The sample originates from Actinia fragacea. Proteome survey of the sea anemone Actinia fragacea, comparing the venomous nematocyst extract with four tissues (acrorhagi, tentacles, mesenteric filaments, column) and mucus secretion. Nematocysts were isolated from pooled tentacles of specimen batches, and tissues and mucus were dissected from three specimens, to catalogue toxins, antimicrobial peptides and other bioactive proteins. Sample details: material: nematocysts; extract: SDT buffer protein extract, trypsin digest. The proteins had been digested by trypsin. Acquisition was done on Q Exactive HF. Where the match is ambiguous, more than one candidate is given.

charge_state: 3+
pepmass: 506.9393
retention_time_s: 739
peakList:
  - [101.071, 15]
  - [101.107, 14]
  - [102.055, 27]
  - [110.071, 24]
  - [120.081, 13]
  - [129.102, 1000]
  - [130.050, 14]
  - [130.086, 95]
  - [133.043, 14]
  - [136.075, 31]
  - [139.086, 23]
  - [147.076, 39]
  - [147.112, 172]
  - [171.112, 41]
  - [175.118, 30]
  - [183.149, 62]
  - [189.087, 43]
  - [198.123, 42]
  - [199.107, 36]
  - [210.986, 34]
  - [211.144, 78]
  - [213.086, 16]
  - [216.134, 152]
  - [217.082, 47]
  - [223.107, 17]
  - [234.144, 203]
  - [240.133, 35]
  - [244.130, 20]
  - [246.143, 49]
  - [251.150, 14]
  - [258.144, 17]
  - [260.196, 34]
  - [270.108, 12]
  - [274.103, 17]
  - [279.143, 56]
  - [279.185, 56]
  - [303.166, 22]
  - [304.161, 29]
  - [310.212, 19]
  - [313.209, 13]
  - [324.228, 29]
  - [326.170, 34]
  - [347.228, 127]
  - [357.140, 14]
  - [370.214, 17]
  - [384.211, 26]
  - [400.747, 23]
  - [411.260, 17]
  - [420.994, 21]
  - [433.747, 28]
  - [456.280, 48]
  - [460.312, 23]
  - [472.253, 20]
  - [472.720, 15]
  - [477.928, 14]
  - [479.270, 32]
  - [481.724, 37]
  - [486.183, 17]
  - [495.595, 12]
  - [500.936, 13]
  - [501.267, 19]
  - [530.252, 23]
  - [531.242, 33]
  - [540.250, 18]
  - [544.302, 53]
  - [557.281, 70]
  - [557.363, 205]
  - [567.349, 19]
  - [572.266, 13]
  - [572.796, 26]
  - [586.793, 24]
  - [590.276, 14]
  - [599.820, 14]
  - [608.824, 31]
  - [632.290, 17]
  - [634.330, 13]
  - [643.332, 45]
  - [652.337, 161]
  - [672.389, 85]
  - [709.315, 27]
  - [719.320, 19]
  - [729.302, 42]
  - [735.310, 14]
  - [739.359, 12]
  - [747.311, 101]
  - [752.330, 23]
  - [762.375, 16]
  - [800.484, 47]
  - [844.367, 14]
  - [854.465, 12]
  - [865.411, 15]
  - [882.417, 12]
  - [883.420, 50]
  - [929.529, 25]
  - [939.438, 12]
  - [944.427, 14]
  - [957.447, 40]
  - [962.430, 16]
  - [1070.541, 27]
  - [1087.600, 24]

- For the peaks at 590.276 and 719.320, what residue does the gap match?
  The step is 129.044; glutamate (E) has residue mass 129.043 and matches it.

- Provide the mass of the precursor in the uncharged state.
  1517.796 Da. Working: subtract the proton mass 1.00728 from the m/z, then multiply by 3.

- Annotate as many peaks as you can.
  147.112 → y1
234.144 → y2
347.228 → y3
460.312 → y4
557.363 → y5
279.185 → y5++
672.389 → y6
800.484 → y7
400.747 → y7++
929.529 → y8
1087.600 → y10
544.302 → y10++
608.824 → y11++
652.337 → y12++
477.928 → y13+++
216.134 → b2
303.166 → b3
590.276 → b6
719.320 → b7
962.430 → b9
481.724 → b9++
530.252 → b10++
586.793 → b11++
643.332 → b12++
129.102 → y1-H2O
130.086 → y1-NH3
599.820 → y11-H2O++
198.123 → b2-H2O
199.107 → b2-NH3
572.266 → b6-H2O
944.427 → b9-H2O
472.720 → b9-H2O++
634.330 → b12-H2O++
500.936 → parent-H2O+++
501.267 → parent-NH3+++
274.103 → SEG internal
324.228 → PIL internal
326.170 → DPI internal
411.260 → PILS internal
101.107 → immonium K
102.055 → immonium E

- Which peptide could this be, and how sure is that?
  SKSEGTEKDPILSK
Confidence: 0.99